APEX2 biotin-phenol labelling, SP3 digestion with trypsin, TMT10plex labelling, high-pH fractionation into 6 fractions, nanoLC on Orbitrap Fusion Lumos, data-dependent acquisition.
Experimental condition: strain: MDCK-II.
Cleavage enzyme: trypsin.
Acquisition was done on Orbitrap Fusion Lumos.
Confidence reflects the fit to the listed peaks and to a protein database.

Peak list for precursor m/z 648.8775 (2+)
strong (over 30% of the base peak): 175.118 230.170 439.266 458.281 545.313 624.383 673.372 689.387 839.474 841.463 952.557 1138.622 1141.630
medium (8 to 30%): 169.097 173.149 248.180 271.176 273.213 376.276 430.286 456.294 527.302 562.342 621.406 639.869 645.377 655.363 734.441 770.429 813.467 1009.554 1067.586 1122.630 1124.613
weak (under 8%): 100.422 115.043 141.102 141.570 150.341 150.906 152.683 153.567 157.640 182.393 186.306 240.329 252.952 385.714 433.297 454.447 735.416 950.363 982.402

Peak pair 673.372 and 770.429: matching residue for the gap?
The match is proline (P): gap 97.057, residue mass 97.053.

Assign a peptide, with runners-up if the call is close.
1. [+229.1629]-DISQPAPALR, 0.99

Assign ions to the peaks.
int(PA-CO) at 141.102, int(PA) at 169.097, y1 at 175.118, intact tag at 230.170, y2-NH3 at 271.176, a2 at 430.286, y4-NH3 at 439.266, y4 at 456.294, b2 at 458.281, b3-H2O at 527.302, b3 at 545.313, y6 at 624.383, precursor-H2O²⁺ at 639.869, a4 at 645.377, b4-H2O at 655.363, b4 at 673.372, y7-NH3 at 735.416, b5 at 770.429, a6 at 813.467, y8 at 839.474, b6 at 841.463, y9 at 952.557, b8 at 1009.554, b9 at 1122.630

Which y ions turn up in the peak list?
y1, y4, y6, y8 and y9.

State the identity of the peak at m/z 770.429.
Peak m/z 770.429 -> b5: the first 5 residues (DISQP), charge 1+.

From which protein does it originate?
Dynamin-binding protein (DNMBP, E2RP94), residues 1461 to 1470 (other genes whose proteins hold it: 5).